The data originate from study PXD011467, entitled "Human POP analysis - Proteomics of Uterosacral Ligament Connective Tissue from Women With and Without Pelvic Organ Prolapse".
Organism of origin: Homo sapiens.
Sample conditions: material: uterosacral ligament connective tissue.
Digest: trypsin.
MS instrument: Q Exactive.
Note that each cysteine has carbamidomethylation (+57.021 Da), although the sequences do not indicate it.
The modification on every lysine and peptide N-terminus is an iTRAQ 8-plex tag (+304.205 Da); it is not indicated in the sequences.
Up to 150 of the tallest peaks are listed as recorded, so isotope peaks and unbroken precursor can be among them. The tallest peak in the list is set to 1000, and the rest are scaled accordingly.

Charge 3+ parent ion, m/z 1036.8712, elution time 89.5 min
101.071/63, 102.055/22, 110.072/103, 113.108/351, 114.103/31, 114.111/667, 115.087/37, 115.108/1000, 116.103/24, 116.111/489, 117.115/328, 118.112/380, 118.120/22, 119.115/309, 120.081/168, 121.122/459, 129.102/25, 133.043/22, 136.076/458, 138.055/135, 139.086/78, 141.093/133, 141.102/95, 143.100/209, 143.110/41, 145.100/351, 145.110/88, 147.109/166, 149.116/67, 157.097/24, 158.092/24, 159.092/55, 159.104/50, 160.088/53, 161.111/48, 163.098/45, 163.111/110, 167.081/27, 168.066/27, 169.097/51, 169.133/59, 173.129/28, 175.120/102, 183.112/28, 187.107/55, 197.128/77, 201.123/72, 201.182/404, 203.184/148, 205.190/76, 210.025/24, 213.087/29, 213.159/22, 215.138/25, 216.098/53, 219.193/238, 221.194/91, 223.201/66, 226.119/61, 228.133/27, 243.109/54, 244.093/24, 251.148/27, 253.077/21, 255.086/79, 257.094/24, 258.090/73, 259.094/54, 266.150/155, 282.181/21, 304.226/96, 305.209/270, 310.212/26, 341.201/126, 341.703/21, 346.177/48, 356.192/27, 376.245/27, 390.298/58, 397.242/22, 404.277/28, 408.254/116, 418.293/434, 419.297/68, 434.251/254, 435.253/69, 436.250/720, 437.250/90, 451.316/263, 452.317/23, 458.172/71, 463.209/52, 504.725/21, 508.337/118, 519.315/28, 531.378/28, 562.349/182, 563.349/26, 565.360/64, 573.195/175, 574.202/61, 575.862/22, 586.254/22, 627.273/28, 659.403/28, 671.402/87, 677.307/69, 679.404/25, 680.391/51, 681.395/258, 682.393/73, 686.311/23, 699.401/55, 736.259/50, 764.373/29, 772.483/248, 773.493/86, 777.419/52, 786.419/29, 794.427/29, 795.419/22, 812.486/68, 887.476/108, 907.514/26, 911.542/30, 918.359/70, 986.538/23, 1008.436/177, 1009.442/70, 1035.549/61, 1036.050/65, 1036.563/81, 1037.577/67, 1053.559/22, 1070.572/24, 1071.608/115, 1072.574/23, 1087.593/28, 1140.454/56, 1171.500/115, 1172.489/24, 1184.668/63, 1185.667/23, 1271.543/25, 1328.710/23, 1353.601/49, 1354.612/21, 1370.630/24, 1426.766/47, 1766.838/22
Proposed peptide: MPCAEDYLSVVLNQLCVLHE(-18.01)K [90%]
Formula: C123[13C]14H222N34[15N]2O39S3
Theoretical neutral mass: 3107.6067 Da
Precursor mass error: -4.8 ppm
Matched intensity: 51%
Cleavages seen: 10 of 20
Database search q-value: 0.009
Protein match: Albumin (ALB, P02768)
Protein's organism: Homo sapiens
Neutral mass: 3107.592 Da
Fragment matches:
ion	m/z
reporter ion	115.108
b1	436.250
reporter ion	114.111
reporter ion	116.111
reporter ion	121.122
immonium Y	136.076
reporter ion	118.112
reporter ion	113.108
reporter ion	117.115
reporter ion	119.115
intact tag	305.209
y1	451.316
y3-H2O	681.395
y2	562.349
b6	1008.436
internal PCAED	573.195
y3-H2O 2+	341.201
a1	408.254
b7	1171.500
immonium H	110.072
b1 iso1	437.250
y3-H2O iso1	682.393
b6 iso1	1009.442
y4	812.486
y7	1184.668
immonium Q	101.071
internal PCAED iso1	574.202
y3	699.401
internal PCAEDY	736.259
b9-H2O	1353.601
y9	1426.766
reporter ion	114.103
b4	764.373
internal LNQ	356.192
y2 iso1	563.349
reporter ion	116.103
y1 iso1	452.317
y7 iso1	1185.667
immonium C(cam)	133.043
reporter ion	118.120
immonium E	102.055
y3-H2O 2+ iso1	341.703
b9-H2O iso1	1354.612